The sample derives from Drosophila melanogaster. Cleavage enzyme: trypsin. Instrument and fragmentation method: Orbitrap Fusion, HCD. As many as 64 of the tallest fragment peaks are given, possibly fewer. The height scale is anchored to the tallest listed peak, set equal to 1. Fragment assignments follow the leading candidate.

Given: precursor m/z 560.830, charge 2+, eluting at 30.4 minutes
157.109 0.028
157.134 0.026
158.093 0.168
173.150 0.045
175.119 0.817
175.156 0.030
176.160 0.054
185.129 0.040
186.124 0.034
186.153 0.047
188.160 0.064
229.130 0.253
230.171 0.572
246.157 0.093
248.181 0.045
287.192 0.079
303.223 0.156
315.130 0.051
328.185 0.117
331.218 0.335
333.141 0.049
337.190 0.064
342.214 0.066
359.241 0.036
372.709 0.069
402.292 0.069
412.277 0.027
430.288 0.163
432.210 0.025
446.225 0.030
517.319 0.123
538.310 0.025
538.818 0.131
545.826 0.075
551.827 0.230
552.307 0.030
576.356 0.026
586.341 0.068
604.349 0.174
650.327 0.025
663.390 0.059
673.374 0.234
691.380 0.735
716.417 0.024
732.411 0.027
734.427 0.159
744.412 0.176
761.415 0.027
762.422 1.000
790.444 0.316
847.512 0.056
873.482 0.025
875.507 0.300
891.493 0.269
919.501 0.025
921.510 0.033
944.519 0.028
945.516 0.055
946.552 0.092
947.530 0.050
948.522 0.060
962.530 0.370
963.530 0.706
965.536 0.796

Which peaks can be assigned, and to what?
* 762.422 = b6
* 175.119 = y1
* 691.380 = b5
* 230.171 = intact tag
* 331.218 = b1
* 790.444 = y8
* 875.507 = b7
* 229.130 = y2-NH3
* 673.374 = b5-H2O
* 551.827 = precursor-H2O 2+
* 744.412 = b6-H2O
* 604.349 = b4
* 158.093 = y1-NH3
* 430.288 = b2
* 734.427 = a6
* 303.223 = a1
* 517.319 = b3
* 246.157 = y2
* 946.552 = b8
* 402.292 = a2
* 586.341 = b4-H2O
* 342.214 = y3-NH3
* 663.390 = a5
* 847.512 = a7
* 333.141 = internal SSSA
* 185.129 = internal AI
* 359.241 = y3
* 157.109 = y1-H2O
* 412.277 = b2-H2O
* 576.356 = a4
* 157.134 = internal AI-CO

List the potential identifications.
[TMT6plex]-TVSSSAIAR
Match confidence: high
Runners-up: n/a